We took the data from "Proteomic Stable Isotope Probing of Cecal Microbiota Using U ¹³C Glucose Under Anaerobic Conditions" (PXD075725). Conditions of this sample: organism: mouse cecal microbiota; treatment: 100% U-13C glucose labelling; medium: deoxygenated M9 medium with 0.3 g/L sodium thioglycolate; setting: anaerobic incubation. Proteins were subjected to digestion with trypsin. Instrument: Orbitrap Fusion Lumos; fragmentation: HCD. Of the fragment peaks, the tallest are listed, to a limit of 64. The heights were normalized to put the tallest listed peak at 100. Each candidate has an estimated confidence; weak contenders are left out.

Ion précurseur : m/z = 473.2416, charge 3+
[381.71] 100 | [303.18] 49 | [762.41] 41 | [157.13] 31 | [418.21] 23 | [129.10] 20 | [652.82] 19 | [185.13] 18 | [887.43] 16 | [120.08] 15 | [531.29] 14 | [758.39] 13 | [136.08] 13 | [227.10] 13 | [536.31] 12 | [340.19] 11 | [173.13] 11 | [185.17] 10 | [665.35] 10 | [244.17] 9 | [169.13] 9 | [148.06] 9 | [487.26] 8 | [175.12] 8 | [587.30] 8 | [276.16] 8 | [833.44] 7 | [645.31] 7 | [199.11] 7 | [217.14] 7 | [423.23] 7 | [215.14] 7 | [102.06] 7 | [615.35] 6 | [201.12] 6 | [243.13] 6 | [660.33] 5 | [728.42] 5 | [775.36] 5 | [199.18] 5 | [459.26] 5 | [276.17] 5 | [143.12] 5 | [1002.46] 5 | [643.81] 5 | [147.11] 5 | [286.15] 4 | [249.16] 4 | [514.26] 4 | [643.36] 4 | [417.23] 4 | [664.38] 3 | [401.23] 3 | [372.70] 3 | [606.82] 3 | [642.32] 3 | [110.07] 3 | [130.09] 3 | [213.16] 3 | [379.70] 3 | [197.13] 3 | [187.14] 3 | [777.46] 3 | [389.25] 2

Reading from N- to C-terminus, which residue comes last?
Residue: arginine (R).

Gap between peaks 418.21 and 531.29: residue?
Gap: 113.08 | Match: leucine or isoleucine (L/I) | Residue mass: 113.08

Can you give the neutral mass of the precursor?
Using (m/z − 1.00728) × 3, the mass is 1416.703 Da.

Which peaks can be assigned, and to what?
102.06 [E immonium]; 175.12 [y1]; 217.14 [a2]; 286.15 [y2-NH3]; 303.18 [y2]; 379.70 [b6^2+]; 401.23 [b3]; 418.21 [y3]; 514.26 [y4-NH3]; 531.29 [y4]; 587.30 [y9^2+]; 642.32 [y5-H2O]; 643.36 [b5]; 643.81 [y10-H2O^2+]; 652.82 [y10^2+]; 660.33 [y5]; 758.39 [b6]; 775.36 [y6]; 887.43 [b7]

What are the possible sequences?
LMRIEDELDQR [99%]

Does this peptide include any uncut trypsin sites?
Cleavage was missed after R3, for a total of 1.